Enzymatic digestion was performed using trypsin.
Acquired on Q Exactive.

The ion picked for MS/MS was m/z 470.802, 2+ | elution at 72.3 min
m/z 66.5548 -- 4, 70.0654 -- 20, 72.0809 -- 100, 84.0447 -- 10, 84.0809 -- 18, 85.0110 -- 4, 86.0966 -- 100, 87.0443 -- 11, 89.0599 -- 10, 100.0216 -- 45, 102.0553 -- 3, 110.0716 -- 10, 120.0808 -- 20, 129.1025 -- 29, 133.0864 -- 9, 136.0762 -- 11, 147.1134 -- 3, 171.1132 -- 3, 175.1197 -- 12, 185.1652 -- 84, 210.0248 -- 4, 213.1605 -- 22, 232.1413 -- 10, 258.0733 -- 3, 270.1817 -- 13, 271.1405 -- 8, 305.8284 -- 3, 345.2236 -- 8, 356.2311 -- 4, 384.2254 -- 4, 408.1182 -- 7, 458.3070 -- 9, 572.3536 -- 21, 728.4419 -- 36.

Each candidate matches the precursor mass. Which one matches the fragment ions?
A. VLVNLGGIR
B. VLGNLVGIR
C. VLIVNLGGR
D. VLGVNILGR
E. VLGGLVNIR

The answer is D, VLGVNILGR. Matched b and y ions: 4 for A, 6 for B, 4 for C, 8 for D and 4 for E.

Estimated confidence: near certain
Peak assignments: 72.0809 is imm V, 86.0966 is imm L/I, 185.1652 is a2, 728.4419 is y7, 213.1605 is b2, 572.3536 is y5, 270.1817 is b3, 175.1197 is y1, 232.1413 is y2, 458.3070 is y4, 345.2236 is y3, 271.1405 is int(GVN), 384.2254 is int(LGVN), 171.1132 is int(LG)